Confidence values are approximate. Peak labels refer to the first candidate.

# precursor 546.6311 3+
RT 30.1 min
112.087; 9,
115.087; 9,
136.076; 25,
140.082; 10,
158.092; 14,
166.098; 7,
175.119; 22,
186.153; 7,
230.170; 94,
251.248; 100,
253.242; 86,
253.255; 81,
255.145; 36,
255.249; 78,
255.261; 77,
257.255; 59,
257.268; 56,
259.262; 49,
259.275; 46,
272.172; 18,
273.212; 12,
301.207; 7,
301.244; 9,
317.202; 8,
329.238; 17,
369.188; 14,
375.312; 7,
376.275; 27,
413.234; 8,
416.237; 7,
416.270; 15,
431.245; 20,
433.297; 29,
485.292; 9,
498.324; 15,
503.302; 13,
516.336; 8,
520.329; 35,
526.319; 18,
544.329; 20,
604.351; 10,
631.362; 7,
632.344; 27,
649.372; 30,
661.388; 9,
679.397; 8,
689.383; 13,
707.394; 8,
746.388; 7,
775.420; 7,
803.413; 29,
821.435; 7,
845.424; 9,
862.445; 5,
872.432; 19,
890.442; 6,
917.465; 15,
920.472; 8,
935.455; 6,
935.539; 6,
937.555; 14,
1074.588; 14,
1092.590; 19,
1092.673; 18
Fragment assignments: 376.28 is y1 +K[TMT6plex] | 433.30 is y2 +G | 520.33 is y3 +S | 649.37 is y4 +E | 329.24 is b1 +[TMT6plex]-V | 416.27 is b2 +S | 503.30 is b3 +S | 632.34 is b4 +E | 746.39 is b5 +N | 803.41 is b6 +G | 890.44 is b7 +S | 631.36 is y4-H2O | 485.29 is b3-H2O | 872.43 is b7-H2O | 301.24 is a1 | 604.35 is a4 | 775.42 is a6 | 862.45 is a7 | 230.17 is intact tag
Suggested sequence: [TMT6plex]-VSSENGSVESGK[TMT6plex] (prob. 99%)
PTMs: a TMT 6/10/11-plex tag on the N-terminus and a TMT 6/10/11-plex tag on K12; Precursor error: +2.5 ppm; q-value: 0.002; Species: Pisum sativum; Order not shown by the fragments: none

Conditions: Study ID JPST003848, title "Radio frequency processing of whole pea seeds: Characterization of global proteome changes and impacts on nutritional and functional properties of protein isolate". This one is from Lathyrus oleraceus subsp. oleraceus. Recorded for this sample: material: seed protein isolate. enzyme=trypsin. Instrument: Q Exactive.